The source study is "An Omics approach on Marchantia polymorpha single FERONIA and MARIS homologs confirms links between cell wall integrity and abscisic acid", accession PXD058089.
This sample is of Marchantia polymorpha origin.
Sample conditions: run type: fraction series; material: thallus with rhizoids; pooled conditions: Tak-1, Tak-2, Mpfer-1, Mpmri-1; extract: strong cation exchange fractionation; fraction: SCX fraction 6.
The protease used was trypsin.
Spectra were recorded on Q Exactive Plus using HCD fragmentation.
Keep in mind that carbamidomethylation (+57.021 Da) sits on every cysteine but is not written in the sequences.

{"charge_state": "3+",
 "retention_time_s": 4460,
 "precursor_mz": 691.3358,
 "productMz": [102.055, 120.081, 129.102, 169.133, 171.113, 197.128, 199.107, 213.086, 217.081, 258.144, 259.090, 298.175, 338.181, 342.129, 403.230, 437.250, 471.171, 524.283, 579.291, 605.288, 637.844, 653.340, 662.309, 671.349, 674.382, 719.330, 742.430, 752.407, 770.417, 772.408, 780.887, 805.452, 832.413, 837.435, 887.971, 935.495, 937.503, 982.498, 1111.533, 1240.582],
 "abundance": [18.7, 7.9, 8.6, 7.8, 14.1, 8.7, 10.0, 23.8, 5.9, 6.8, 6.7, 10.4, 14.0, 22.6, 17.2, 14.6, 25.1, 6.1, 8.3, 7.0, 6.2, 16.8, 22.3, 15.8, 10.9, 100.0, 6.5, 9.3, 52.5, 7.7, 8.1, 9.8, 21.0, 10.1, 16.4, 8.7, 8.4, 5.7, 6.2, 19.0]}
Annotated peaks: y4 = 403.23, y6 = 605.29, y7 = 662.31, y8 = 719.33, y9 = 832.41, b3 = 338.18, b4 = 437.25, b5 = 524.28, b6 = 671.35, b7 = 770.42, b9 = 982.50, b10 = 1111.53, b11 = 1240.58, y1-H2O = 129.10, y2-NH3 = 258.14, b6-H2O = 653.34, b7-H2O = 752.41, int. VP-CO = 169.13, int. IG = 171.11, int. VP = 197.13, int. PD = 213.09, int. EE = 259.09, int. PDE = 342.13, int. PDEE = 471.17, immonium E = 102.06, immonium F = 120.08
Peptide: SIHVSFVPDEEIGGSDGAQK
How sure: very high
PTMs: none | Theoretical neutral mass: 2070.9858 Da | Precursor error: -0.1 ppm | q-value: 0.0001 | Taxon: Marchantia polymorpha | Order taken from the database: S1-H3, P8-D9, S15-D16, G17-K20